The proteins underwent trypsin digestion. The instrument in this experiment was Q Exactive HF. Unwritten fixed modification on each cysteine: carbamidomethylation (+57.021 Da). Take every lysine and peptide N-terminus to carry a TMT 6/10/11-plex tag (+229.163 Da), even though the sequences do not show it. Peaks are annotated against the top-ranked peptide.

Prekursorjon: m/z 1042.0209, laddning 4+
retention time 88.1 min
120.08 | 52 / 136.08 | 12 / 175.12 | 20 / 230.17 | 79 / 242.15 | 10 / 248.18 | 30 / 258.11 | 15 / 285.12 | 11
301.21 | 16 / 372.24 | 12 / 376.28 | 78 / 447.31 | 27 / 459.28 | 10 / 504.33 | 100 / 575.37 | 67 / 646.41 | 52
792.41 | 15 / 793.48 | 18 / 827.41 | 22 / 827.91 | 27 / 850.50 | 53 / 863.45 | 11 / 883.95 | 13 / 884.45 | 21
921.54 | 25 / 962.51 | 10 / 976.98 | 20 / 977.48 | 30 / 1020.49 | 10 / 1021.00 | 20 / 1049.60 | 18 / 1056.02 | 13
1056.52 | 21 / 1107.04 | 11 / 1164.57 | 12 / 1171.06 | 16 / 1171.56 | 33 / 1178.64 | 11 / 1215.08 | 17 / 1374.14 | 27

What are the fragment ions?
120.08 [imm. F]; 230.17 [tag ion]; 242.15 [internal-LQ]; 258.11 [internal-QE]; 301.21 [b1]; 372.24 [b2]; 376.28 [y1]; 447.31 [y2]; 459.28 [b3]; 504.33 [y3]; 575.37 [y4]; 646.41 [y5]; 792.41 [b6]; 793.48 [y6]; 827.41 [b14^2]; 827.91 [b14^2 13C]; 850.50 [y7]; 863.45 [b7]; 883.95 [b15^2]; 884.45 [b15^2 13C]; 921.54 [y8]; 962.51 [b8]; 976.98 [b17^2]; 977.48 [b17^2 13C]; 1020.49 [b18^2]; 1021.00 [b18^2 13C]; 1049.60 [y10]; 1056.02 [b19^2]; 1056.52 [b19^2 13C]; 1164.57 [b10]; 1171.06 [b21^2]; 1171.56 [b21^2 13C]; 1178.64 [y11]

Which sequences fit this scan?
AASFGEAVSDRFGELGESATESFGNLQEGAAGFAAGAK, probability 99%

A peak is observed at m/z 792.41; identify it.
At m/z 792.41: b6, corresponding to the first 6 residues (AASFGE), charge 1+.

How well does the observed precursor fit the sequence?
The mass error is +2.5 ppm, as the calculated m/z is 1042.0183.